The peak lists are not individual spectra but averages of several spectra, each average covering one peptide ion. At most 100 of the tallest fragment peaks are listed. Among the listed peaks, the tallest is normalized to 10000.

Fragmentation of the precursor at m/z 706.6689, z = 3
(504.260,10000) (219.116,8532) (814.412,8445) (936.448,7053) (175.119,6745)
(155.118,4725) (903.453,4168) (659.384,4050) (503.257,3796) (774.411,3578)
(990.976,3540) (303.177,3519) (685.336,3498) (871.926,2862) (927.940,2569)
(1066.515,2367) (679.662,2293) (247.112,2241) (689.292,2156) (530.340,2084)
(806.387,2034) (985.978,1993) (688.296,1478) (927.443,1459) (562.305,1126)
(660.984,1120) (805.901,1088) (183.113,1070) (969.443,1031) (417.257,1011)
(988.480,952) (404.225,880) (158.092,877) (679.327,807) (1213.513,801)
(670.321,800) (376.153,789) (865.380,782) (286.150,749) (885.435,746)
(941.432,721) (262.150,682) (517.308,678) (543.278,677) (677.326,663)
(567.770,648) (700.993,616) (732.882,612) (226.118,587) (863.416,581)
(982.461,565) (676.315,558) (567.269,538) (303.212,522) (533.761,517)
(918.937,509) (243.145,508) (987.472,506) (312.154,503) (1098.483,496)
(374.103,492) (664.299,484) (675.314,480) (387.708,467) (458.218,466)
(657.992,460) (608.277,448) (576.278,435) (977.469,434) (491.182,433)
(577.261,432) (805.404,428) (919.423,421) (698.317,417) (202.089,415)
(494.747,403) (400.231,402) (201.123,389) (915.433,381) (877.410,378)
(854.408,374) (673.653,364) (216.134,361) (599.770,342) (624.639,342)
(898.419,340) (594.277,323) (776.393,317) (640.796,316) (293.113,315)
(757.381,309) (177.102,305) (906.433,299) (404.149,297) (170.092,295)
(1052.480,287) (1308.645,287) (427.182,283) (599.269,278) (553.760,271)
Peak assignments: 175.119 (y1+), 303.212 (y2+), 417.257 (y3+), 530.340 (y4+), 659.384 (y5+), 774.411 (y6+), 387.708 (y6++), 903.453 (y7+), 1066.515 (y8+), 533.761 (y8++), 1308.645 (y10+), 732.882 (y11++), 814.412 (y12++), 871.926 (y13++), 936.448 (y14++), 624.639 (y14+++), 985.978 (y15++), 247.112 (b2+), 376.153 (b3+), 491.182 (b4+), 1052.480 (b8+), 608.277 (b9++), 158.092 (y1-NH3+), 400.231 (y3-NH3+), 757.381 (y6-NH3+), 885.435 (y7-H2O+), 805.404 (y12-H2O++), 805.901 (y12-NH3++), 863.416 (y13-NH3++), 927.443 (y14-H2O++), 927.940 (y14-NH3++), 977.469 (y15-NH3++), 183.113 (b2-CH4SO+), 312.154 (b3-CH4SO+), 427.182 (b4-CH4SO+), 988.480 (b8-CH4SO+), 599.269 (b9-H2O++), 219.116 (a2+), 685.336 (p-CH4SO+++), 700.993 (p-NH3+++), 243.145 (NK internal), 293.113 (YE internal), 562.305 (YRNK internal), 599.770 (b9-H2O++ M+1)
Candidate sequences:
* M[+15.9949]VEDYRNKYEDEINKR 99%
PTMs: oxidation on M1

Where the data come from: organism=Homo sapiens. MS2 fragmentation method: HCD.